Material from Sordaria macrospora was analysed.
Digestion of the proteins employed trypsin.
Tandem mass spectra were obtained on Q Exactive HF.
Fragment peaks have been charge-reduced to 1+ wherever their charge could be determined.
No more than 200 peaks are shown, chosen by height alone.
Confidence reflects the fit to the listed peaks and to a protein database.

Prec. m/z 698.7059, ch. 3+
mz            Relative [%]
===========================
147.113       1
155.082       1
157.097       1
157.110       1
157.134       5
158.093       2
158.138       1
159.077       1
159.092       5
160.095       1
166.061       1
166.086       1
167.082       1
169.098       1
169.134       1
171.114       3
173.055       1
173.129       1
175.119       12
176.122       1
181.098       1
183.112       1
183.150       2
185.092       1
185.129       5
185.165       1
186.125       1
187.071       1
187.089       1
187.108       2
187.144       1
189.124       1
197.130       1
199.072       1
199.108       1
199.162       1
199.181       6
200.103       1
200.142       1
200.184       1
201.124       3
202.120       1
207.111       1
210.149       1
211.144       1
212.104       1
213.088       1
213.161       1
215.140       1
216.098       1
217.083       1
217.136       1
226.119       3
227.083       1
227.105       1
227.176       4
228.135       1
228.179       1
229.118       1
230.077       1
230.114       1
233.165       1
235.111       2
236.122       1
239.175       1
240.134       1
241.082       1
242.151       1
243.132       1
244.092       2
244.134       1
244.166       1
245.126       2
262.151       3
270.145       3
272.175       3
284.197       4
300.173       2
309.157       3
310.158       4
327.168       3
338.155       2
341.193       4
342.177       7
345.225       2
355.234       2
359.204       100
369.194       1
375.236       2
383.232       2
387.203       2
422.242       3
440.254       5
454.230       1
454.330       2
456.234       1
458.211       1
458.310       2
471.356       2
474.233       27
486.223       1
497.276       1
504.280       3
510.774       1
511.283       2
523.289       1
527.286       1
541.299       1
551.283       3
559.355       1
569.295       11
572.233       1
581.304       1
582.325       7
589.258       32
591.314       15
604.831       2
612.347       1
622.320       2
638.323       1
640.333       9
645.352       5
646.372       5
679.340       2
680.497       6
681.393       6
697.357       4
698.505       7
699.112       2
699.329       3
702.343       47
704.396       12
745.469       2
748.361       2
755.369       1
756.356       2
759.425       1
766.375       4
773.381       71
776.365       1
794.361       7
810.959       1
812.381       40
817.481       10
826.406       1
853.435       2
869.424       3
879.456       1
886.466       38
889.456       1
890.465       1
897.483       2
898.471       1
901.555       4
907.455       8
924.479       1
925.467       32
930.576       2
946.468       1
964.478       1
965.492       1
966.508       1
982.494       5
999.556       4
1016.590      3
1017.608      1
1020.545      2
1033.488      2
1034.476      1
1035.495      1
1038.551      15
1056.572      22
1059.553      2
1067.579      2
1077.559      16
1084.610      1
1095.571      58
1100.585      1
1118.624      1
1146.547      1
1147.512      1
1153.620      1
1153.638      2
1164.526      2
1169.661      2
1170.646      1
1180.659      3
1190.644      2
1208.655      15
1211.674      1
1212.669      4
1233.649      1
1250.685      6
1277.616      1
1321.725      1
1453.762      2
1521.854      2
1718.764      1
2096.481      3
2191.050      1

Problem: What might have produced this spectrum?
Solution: PGATLEAGDILGILALDDPSR 99%

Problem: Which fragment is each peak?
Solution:
m/z 359.204: y3
m/z 773.381: y7
m/z 1095.571: b12
m/z 702.343: y6
m/z 812.381: b9
m/z 886.466: y8
m/z 589.258: y5
m/z 925.467: b10
m/z 474.233: y4
m/z 1056.572: y10
m/z 1077.559: b12-18
m/z 1208.655: b13
m/z 1038.551: b11
m/z 175.119: y1
m/z 569.295: b6
m/z 640.333: b7
m/z 907.455: b10-18
m/z 342.177: y3-17
m/z 199.181: int(IL-28)
m/z 185.129: int(LA)
m/z 157.134: int(LA-28)
m/z 440.254: b5
m/z 999.556: y9
m/z 284.197: int(ILG)
m/z 341.193: y3-18
m/z 227.176: int(IL)
m/z 171.114: int(LG)
m/z 309.157: b4-18
m/z 422.242: b5-18
m/z 327.168: b4
m/z 262.151: y2
m/z 226.119: b3
m/z 201.124: int(DI-28)
m/z 551.283: b6-18
m/z 1180.659: a13
m/z 1190.644: b13-18
m/z 1169.661: y11
m/z 622.320: b7-18
m/z 245.126: y2-17
m/z 1020.545: b11-18
m/z 244.092: int(AGD)
m/z 1067.579: a12
m/z 679.340: b8-18
m/z 355.234: int(GILA)
m/z 158.093: y1-17
m/z 756.356: y7-17
m/z 215.140: int(TL)
m/z 197.130: int(TL-18)
m/z 243.132: int(LE)
m/z 155.082: b2
m/z 229.118: int(DI)
m/z 755.369: y7-18
m/z 185.092: int(PS)
m/z 541.299: a6
m/z 187.144: int(TL-28)
m/z 176.122: y1 13C
m/z 572.233: y5-17
m/z 212.104: int(GAT-18)
m/z 200.184: int(IL-28) 13C
m/z 213.088: int(DP)
m/z 244.134: int(LE) 13C
m/z 157.097: int(PS-28)
m/z 230.114: int(GAT)
m/z 228.179: int(IL) 13C
m/z 167.082: int(PS-18)
m/z 173.055: int(GD)
m/z 157.110: y1-18
m/z 158.138: int(LA-28) 13C

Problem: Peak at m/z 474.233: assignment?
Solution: That's y4 at m/z 474.233, in other words the last 4 residues (DPSR), charge 1+.

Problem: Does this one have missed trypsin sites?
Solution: Zero.

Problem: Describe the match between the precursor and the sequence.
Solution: Using the theoretical m/z of 698.7074, one obtains an error of -2.2 ppm.